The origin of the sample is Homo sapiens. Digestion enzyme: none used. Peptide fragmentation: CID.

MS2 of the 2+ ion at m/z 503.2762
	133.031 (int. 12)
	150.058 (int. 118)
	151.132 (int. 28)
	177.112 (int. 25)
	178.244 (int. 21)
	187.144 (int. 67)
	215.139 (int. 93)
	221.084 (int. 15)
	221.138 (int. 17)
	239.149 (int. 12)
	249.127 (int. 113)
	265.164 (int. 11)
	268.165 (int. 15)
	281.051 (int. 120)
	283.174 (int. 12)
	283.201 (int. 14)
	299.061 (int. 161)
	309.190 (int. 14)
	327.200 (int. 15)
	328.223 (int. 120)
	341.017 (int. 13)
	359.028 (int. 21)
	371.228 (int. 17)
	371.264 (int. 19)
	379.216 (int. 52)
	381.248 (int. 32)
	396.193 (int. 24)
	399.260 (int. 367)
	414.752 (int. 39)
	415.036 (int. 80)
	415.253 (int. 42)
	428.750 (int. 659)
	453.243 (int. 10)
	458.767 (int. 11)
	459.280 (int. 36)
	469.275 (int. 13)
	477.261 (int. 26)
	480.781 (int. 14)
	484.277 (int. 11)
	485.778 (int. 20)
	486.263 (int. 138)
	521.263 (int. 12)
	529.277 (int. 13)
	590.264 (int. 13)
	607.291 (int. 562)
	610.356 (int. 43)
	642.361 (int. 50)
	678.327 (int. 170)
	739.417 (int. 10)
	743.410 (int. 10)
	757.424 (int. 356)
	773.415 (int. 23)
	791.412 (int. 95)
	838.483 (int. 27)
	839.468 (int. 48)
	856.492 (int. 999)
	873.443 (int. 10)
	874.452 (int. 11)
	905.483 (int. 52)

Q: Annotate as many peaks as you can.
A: 150.06 is y1 +M, 249.13 is y2 +V, 396.19 is y3 +F, 607.29 is y5 +PN, 678.33 is y6 +A, 791.41 is y7 +I, 215.14 is b2 +TL, 328.22 is b3 +I, 399.26 is b4 +A, 610.36 is b6 +PN, 757.42 is b7 +F, 856.49 is b8 +V, 590.26 is y5-17, 381.25 is b4-18, 739.42 is b7-18, 838.48 is b8-18, 839.47 is b8-17, 187.14 is a2, 371.26 is a4

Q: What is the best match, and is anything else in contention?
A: TLIAPNFVM
Confidence: confident

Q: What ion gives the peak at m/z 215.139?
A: m/z 215.139 represents b2, namely the first 2 residues (TL), charge 1+.

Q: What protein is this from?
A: Neutrophil elastase (ELANE, P08246), residues 58 to 66.

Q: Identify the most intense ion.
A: m/z 856.492 is assigned as b8, that is, the first 8 residues (TLIAPNFV), charge 1+.